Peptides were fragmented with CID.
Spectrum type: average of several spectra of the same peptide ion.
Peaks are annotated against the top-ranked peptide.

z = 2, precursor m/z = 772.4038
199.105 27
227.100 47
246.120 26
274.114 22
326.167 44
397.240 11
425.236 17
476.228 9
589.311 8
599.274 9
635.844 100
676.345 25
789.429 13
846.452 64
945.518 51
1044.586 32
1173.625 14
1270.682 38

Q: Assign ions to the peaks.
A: 476.228 = y4, 589.311 = y5, 676.345 = y6, 789.429 = y7, 846.452 = y8, 945.518 = y9, 1044.586 = y10, 1173.625 = y11, 1270.682 = y12, 635.844 = y12++, 274.114 = b2, 599.274 = b5, 246.120 = a2, 199.105 = int PE-CO, 227.100 = int PE, 326.167 = int PEV, 425.236 = int PEVV

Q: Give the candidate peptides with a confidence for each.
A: SWPEVVGLSLEEAK
Confidence in the match: 99%

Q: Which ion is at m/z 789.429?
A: Identity of m/z 789.429: y7 - the last 7 residues (LSLEEAK), charge 1+.

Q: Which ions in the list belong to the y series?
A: y4, y5, y6, y7, y8, y9, y10, y11 and y12.